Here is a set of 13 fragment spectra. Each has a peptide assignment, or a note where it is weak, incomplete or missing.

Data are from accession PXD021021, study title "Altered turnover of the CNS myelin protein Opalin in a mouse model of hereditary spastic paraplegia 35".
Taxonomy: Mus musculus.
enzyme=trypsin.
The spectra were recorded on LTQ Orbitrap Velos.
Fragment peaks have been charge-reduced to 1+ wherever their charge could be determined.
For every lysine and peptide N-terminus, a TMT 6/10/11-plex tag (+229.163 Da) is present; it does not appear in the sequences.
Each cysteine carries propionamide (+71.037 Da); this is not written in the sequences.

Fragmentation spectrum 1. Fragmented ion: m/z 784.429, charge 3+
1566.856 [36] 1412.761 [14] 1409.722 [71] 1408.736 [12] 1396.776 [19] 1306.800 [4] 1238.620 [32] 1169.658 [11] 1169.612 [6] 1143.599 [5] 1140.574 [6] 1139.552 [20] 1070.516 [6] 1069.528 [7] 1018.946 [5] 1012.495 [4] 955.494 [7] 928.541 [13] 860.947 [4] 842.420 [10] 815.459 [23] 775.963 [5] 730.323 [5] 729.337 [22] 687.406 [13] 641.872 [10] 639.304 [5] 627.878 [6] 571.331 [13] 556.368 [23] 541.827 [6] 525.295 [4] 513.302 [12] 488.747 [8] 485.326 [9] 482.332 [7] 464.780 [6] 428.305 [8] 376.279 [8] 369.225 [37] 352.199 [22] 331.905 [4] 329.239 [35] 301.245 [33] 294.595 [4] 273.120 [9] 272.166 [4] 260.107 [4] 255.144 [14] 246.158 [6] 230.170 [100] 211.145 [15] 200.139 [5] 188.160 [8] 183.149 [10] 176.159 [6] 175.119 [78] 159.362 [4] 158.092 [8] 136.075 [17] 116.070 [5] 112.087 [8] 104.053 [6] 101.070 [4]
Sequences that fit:
* IRPLNSDGSLNLLGCEPPR (highly likely)
Elemental formula: C98[13C]4H172N29[15N]O31S; Monoisotopic mass: 2350.2630 Da; Taxon: Mus musculus; Order not shown by the fragments: I1-D7, G8-S9, G14-E16
Explained peaks: 112.087 (R-NH3 immonium), 158.092 (y1-NH3), 175.119 (y1), 230.170 (cleaved tag), 255.144 (y2-NH3), 352.199 (y3-NH3), 369.225 (y3), 482.332 (b2-NH3), 513.302 (b7++), 641.872 (b10++), 729.337 (y6), 842.420 (y7), 1169.658 (b9), 1396.776 (b11)

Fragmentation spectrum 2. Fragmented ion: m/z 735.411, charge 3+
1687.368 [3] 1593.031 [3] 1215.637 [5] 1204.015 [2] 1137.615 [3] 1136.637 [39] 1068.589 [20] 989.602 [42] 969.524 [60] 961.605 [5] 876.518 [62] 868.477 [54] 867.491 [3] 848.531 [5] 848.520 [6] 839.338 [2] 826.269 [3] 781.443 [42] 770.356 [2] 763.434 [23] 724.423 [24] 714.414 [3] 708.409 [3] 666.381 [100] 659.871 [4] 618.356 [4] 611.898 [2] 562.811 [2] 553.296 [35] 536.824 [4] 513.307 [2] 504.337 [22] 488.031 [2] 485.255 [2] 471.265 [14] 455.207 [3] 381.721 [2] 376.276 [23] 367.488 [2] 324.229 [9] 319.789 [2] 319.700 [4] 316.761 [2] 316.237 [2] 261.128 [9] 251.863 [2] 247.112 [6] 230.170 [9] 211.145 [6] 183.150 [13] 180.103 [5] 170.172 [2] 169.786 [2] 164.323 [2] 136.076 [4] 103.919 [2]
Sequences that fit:
* AHDIPILM(ox)VTSGGYQK (almost certain)
Elemental formula: C93[13C]8H164N22[15N]2O28S; Monoisotopic mass: 2203.2077 Da; Taxon: Mus musculus; Order not shown by the fragments: A1-D3, G13-Y14
Explained peaks: 136.076 (Y immonium), 183.150 (IP-CO internal), 211.145 (IP internal), 230.170 (cleaved tag), 247.112 (M(ox)V internal), 261.128 (LM(ox) internal), 324.229 (IPI internal), 376.276 (y1), 471.265 (PILM(ox) internal), 504.337 (y2), 553.296 (b3), 618.356 (b9++), 659.871 (b10-H2O++), 666.381 (b4), 724.423 (y4), 763.434 (b5), 781.443 (y5), 848.520 (a6), 868.477 (y6), 876.518 (b6), 961.605 (a7), 969.524 (y7), 989.602 (b7), 1068.589 (y8), 1136.637 (b8), 1215.637 (y9)

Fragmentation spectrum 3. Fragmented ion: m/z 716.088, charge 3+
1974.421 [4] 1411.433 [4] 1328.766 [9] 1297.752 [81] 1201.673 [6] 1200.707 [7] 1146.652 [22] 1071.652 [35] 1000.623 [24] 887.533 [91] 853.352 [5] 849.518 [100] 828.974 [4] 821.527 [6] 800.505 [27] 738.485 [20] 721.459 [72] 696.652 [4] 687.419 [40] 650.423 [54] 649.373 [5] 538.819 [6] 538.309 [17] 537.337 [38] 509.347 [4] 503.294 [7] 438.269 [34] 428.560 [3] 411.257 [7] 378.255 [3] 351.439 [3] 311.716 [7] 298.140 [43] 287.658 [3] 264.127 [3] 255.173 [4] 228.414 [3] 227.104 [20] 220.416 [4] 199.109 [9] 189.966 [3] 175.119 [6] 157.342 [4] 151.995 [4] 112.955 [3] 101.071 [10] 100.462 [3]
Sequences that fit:
* AHVLAQPEAISIIAQSLR (almost certain)
Elemental formula: C93[13C]4H165N26[15N]O27; Monoisotopic mass: 2145.2473 Da; Taxon: Mus musculus; Order not shown by the fragments: A1-H2, I13-A14, Q15-L17
Explained peaks: 101.071 (Q immonium), 175.119 (y1), 199.109 (PE-CO internal), 227.104 (PE internal), 298.140 (PEA internal), 438.269 (b2), 503.294 (y4), 509.347 (a3), 537.337 (b3), 538.309 (b8++), 649.373 (y12++), 650.423 (b4), 687.419 (y6), 721.459 (b5), 800.505 (y7), 821.527 (a6), 849.518 (b6), 887.533 (y8), 1000.623 (y9), 1071.652 (y10), 1146.652 (b9), 1200.707 (y11), 1297.752 (y12), 1328.766 (b11-H2O)

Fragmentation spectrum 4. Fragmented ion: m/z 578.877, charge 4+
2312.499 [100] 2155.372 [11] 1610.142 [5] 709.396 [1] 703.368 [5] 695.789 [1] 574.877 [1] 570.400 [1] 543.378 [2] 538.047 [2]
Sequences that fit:
* AWTDIKPVKPIK (about even)
Explained peaks: 570.400 (y6++), 703.368 (b4), 1610.142 (y8), 2312.499 (prec)

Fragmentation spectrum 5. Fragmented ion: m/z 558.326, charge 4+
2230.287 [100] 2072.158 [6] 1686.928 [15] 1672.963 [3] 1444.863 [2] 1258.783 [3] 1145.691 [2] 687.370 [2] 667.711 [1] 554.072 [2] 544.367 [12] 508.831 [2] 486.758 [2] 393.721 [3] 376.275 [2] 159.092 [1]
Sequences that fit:
* RGDEVWIEKDPAK (almost certain)
Elemental formula: C92[13C]12H167N22[15N]3O28; Monoisotopic mass: 2229.2726 Da; Taxon: Mus musculus; Order not shown by the fragments: R1-D3, K9-D10, P11-A12
Explained peaks: 159.092 (W immonium), 376.275 (y1), 393.721 (b5++), 486.758 (b6++), 508.831 (y5++), 544.367 (y3), 554.072 (prec-NH3++++), 687.370 (b4), 1145.691 (y6), 1258.783 (y7), 1444.863 (y8), 1672.963 (y10), 1686.928 (b10), 2230.287 (prec)

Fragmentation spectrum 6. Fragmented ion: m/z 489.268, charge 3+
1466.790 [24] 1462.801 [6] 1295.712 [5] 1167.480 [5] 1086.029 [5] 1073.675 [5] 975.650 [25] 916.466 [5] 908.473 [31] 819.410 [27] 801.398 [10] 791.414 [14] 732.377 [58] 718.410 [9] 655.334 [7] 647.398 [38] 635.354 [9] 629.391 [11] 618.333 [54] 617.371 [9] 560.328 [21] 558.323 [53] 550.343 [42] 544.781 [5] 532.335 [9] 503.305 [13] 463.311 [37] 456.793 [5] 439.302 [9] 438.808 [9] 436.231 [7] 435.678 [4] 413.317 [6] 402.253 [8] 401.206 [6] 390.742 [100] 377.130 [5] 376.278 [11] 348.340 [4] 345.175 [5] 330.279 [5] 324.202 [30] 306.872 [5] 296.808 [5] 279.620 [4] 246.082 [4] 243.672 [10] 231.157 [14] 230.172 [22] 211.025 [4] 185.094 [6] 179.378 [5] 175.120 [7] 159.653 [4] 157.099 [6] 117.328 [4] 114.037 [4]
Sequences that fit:
* ATTDNSPSSK (almost certain)
Elemental formula: C55[13C]8H106N14[15N]2O23; Monoisotopic mass: 1464.7826 Da; Taxon: Mus musculus; Order not shown by the fragments: A1-T2
Explained peaks: 157.099 (SP-CO internal), 185.094 (SP internal), 230.172 (cleaved tag), 324.202 (y4++), 376.278 (y1), 402.253 (b2), 463.311 (y2), 503.305 (b3), 532.335 (y3-H2O), 550.343 (y3), 618.333 (b4), 629.391 (y4-H2O), 647.398 (y4), 732.377 (b5), 791.414 (a6), 801.398 (b6-H2O), 819.410 (b6), 916.466 (b7)

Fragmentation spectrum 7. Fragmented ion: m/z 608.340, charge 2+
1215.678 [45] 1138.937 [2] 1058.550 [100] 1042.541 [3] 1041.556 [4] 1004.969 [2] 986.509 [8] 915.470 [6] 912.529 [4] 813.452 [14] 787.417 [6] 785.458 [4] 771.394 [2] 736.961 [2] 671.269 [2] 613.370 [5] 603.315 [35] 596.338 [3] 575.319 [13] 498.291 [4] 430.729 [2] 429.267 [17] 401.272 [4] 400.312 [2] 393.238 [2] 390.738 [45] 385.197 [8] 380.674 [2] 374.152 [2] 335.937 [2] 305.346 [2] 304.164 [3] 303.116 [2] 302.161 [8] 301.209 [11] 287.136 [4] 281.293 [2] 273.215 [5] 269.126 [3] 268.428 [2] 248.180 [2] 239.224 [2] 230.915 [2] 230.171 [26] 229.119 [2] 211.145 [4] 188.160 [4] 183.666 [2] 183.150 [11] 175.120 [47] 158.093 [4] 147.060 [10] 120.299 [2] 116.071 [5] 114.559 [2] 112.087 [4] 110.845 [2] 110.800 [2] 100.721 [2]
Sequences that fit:
* AQCPIVER (almost certain)
Elemental formula: C49[13C]4H91N14[15N]O15S; Monoisotopic mass: 1214.6644 Da; Taxon: Mus musculus; Order not shown by the fragments: P4-I5
Explained peaks: 112.087 (R-NH3 immonium), 158.093 (y1-NH3), 175.120 (y1), 230.171 (cleaved tag), 273.215 (a1), 287.136 (y2-NH3), 301.209 (b1), 304.164 (y2), 401.272 (a2), 429.267 (b2), 575.319 (a3), 596.338 (y5-NH3), 603.315 (b3), 613.370 (y5), 785.458 (a5), 787.417 (y6), 813.452 (b5), 912.529 (b6), 915.470 (y7), 1041.556 (b7), 1215.678 (prec)

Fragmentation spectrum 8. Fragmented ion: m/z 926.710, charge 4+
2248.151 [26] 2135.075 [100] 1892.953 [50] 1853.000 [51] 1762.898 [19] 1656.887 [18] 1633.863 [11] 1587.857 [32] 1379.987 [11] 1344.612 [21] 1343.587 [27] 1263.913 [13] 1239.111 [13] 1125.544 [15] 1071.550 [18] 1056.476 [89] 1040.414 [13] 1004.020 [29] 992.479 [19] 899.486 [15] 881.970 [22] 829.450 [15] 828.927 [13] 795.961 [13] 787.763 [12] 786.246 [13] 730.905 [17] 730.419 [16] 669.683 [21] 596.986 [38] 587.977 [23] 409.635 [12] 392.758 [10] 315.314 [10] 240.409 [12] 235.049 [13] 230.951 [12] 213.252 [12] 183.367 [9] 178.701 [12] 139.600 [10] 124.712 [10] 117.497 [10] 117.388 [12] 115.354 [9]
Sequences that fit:
* KQVEVDCQQCMLEILDTAGTEQFTAM(ox)R (about even)
Explained peaks: 992.479 (y9-CH4SO), 1056.476 (y9), 1343.587 (y12), 1587.857 (b9), 1892.953 (b11), 2135.075 (b13), 2248.151 (b14)

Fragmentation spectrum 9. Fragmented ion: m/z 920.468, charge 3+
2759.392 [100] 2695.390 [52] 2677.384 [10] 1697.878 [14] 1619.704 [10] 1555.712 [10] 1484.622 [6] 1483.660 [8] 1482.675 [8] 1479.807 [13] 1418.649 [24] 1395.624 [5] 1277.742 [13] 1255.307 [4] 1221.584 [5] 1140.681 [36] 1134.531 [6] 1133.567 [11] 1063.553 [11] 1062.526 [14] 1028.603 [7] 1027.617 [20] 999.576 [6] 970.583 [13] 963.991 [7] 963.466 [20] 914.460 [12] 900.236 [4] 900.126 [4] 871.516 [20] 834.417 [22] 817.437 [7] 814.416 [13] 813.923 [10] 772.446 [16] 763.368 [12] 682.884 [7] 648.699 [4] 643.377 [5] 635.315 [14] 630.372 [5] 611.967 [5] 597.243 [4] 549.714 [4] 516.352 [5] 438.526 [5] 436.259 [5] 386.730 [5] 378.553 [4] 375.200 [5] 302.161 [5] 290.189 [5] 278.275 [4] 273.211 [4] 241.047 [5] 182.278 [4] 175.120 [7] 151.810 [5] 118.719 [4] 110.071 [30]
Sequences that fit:
* ATLQEVVGLHSDM(ox)AVEAGAPYAER (almost certain)
Elemental formula: C116[13C]4H192N31[15N]O40S; Monoisotopic mass: 2758.3799 Da; Taxon: Mus musculus; Order not shown by the fragments: A1-E5, G18-A19, P20-Y21, A22-E23
Explained peaks: 110.071 (H immonium), 175.120 (y1), 273.211 (a1), 375.200 (y3), 630.372 (b10-H2O++), 635.315 (y5), 682.884 (b11++), 763.368 (y7), 772.446 (b5), 813.923 (b13++), 834.417 (y8), 871.516 (b6), 914.460 (prec-H2O+++), 963.466 (y9), 970.583 (b7), 1027.617 (b8), 1062.526 (y10), 1133.567 (y11), 1140.681 (b9), 1221.584 (y23-NH3++), 1277.742 (b10), 1395.624 (y13), 1479.807 (b12), 1482.675 (y14), 1555.712 (y15-CH4SO), 1619.704 (y15), 1697.878 (b14), 2759.392 (prec)

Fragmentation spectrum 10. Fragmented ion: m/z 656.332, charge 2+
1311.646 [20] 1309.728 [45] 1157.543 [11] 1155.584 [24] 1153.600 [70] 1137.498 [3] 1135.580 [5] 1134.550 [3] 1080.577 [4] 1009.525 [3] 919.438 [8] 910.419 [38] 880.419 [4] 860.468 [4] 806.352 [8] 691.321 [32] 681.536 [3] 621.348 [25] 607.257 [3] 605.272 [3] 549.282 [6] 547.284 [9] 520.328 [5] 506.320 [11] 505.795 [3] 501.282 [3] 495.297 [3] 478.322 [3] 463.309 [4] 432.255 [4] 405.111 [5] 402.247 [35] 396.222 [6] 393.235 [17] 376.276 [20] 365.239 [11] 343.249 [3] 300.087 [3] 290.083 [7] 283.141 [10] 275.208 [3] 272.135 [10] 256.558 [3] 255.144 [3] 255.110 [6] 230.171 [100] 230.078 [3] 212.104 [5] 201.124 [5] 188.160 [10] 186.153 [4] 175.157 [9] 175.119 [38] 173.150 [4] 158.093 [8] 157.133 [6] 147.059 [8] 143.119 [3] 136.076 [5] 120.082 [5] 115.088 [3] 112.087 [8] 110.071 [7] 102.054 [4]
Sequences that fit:
* YIDCDLNR (almost certain)
Elemental formula: C53[13C]4H91N14[15N]O18S; Monoisotopic mass: 1310.6492 Da; Taxon: Mus musculus; Order not shown by the fragments: C4-D5, L6-N7
Explained peaks: 112.087 (R-NH3 immonium), 136.076 (Y immonium), 158.093 (y1-NH3), 175.119 (y1), 230.171 (cleaved tag), 272.135 (y2-NH3), 365.239 (a1), 393.235 (b1), 402.247 (y3), 405.111 (DCD internal), 478.322 (a2), 506.320 (b2), 621.348 (b3), 691.321 (y5), 806.352 (y6), 910.419 (b5), 919.438 (y7)

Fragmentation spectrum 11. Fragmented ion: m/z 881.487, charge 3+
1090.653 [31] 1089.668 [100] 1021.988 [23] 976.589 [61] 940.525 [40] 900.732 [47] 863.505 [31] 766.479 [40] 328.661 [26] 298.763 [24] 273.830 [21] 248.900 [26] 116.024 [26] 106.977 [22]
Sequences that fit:
* TGAQYILLPCASALCGFSVK (about even)
Explained peaks: 766.479 (y5), 940.525 (y6), 1089.668 (b8)

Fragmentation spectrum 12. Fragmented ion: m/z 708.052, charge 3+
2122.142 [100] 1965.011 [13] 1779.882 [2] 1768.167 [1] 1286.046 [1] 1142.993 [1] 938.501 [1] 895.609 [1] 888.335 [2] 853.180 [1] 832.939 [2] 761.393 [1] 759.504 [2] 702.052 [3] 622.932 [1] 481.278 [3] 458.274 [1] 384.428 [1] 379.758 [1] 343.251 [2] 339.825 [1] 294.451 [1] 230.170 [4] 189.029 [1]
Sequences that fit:
* IDESSLTGESDQVRK (highly likely)
Elemental formula: C83[13C]8H154N22[15N]2O33; Monoisotopic mass: 2121.1319 Da; Taxon: Mus musculus; Order not shown by the fragments: E3-S5, L6-E9, S10-D11, Q12-K15
Explained peaks: 230.170 (cleaved tag), 343.251 (b1), 458.274 (b2), 481.278 (y6++), 702.052 (prec-H2O+++), 759.504 (y4), 761.393 (b5), 832.939 (y13++), 1779.882 (y14)

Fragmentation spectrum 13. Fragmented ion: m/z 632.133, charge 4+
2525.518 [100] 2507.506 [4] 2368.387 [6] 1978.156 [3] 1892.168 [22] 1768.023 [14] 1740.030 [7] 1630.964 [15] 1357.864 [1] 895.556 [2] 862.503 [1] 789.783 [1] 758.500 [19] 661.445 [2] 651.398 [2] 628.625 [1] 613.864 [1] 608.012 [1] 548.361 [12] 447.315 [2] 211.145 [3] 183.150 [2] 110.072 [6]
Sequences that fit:
* SAGIKVIMVTGDHPITAK (highly likely)
Elemental formula: C105[13C]12H200N25[15N]3O30S; Monoisotopic mass: 2524.5020 Da; Order not shown by the fragments: S1-V9, T10-D12, A17-K18
Explained peaks: 110.072 (H immonium), 447.315 (y2), 548.361 (y3), 661.445 (y4), 758.500 (y5), 895.556 (y6), 1357.864 (b9), 1630.964 (b12), 1740.030 (a13), 1768.023 (b13), 1978.156 (b15), 2525.518 (prec)